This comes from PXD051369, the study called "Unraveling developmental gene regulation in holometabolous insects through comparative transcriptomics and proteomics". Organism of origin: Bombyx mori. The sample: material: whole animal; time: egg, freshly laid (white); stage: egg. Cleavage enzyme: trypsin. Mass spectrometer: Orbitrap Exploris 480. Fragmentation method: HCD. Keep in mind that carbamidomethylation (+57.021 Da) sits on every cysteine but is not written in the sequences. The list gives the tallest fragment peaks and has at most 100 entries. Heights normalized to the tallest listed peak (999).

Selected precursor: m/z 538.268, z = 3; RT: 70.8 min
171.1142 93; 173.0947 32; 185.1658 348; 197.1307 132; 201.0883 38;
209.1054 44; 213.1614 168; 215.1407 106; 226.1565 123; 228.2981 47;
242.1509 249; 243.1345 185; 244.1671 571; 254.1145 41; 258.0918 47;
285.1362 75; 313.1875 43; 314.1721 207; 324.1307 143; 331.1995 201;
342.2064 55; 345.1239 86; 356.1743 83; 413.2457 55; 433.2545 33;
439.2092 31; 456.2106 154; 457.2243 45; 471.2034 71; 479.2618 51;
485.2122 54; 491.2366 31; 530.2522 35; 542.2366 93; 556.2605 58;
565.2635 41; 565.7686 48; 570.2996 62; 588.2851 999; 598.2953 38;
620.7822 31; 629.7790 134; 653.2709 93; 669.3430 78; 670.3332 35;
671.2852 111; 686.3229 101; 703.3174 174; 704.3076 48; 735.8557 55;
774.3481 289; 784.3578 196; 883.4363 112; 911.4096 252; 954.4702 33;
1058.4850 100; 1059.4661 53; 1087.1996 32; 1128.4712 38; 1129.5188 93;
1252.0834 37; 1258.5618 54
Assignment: AAVLEAFHADPCSPK
Assignment confidence: 99%
Modifications: only the fixed ones; Neutral mass: 1611.782 Da; Order not shown by the fragments: P14-K15
Labelled peaks: 588.2851 (y5), 244.1671 (y2), 185.1658 (internal-VL-CO), 774.3481 (y7), 911.4096 (y8), 242.1509 (b3), 314.1721 (y3-NH3), 331.1995 (y3), 243.1345 (internal-LE), 703.3174 (y6), 213.1614 (internal-VL), 456.2106 (y8++), 324.1307 (internal-HAD), 629.7790 (y11++), 226.1565 (y2-H2O), 215.1407 (internal-LE-CO), 686.3229 (y12++), 1058.4850 (y9), 171.1142 (internal-AV), 1129.5188 (y10), 345.1239 (internal-PCS), 356.1743 (internal-AFH), 285.1362 (internal-FH), 471.2034 (internal-FHAD), 556.2605 (y10-H2O++), 342.2064 (internal-VLE), 735.8557 (y13++), 1258.5618 (y11), 565.7686 (y10++ iso1), 258.0918 (internal-PC), 209.1054 (internal-HA), 313.1875 (y3-H2O), 565.2635 (y10++), 201.0883 (internal-EA), 173.0947 (internal-EA-CO), 620.7822 (y11-H2O++), 491.2366 (y4)